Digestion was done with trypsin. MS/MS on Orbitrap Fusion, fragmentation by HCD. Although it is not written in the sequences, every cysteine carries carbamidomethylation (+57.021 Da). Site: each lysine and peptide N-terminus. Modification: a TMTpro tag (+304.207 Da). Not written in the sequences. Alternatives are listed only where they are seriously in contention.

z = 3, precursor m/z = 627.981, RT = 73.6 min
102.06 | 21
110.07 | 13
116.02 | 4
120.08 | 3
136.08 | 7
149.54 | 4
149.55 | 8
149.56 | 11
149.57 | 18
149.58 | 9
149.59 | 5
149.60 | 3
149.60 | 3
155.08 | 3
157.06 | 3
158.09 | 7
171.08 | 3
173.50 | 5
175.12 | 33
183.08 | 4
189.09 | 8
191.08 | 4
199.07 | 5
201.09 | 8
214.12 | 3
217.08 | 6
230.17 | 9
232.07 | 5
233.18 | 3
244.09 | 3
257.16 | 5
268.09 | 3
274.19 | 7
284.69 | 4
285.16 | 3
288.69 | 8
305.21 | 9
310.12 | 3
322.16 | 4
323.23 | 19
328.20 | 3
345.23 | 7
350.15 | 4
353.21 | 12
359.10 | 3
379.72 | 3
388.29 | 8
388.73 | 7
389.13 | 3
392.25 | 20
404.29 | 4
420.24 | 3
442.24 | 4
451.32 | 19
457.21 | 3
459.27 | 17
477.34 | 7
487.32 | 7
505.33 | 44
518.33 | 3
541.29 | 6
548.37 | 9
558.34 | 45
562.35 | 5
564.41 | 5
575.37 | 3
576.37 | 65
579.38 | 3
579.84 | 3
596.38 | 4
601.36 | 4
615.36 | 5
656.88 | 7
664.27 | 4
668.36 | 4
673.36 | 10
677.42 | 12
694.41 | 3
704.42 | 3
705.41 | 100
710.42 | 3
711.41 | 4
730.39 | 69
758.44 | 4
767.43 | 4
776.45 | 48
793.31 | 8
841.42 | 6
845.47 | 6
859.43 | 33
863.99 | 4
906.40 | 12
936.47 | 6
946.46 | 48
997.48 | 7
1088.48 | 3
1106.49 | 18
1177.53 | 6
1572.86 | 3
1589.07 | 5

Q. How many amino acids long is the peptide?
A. 15 residues long.

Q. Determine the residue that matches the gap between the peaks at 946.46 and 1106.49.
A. The observed gap, 160.03, agrees with the residue mass of cysteine (C) with carbamidomethylation, 160.03.

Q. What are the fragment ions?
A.
* 102.06 = E immonium
* 158.09 = y1-NH3
* 175.12 = y1
* 183.08 = int(AE-H2O)
* 189.09 = int(SE-CO)
* 199.07 = int(SE-H2O)
* 201.09 = int(AE)
* 214.12 = int(VN)
* 217.08 = int(SE)
* 232.07 = int(AC)
* 257.16 = y2-NH3
* 274.19 = y2
* 285.16 = int(VNA)
* 305.21 = intact tag
* 328.20 = y3-NH3
* 345.23 = y3
* 389.13 = int(SEGD)
* 392.25 = b1
* 442.24 = y4-NH3
* 459.27 = y4
* 477.34 = a2
* 487.32 = b2-H2O
* 505.33 = b2
* 548.37 = a3
* 558.34 = y5
* 576.37 = b3
* 673.36 = y6
* 677.42 = a4
* 705.41 = b4
* 730.39 = y7
* 758.44 = b5-H2O
* 776.45 = b5
* 841.42 = y8-H2O
* 859.43 = y8
* 936.47 = b6
* 946.46 = y9
* 1088.48 = y10-H2O
* 1106.49 = y10
* 1177.53 = y11

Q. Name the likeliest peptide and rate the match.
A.
1) SLAEACSEGDVNAVR - confident

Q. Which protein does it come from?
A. Ankyrin repeat domain-containing protein 17 (Ankrd17, Q99NH0), residues 233 to 247.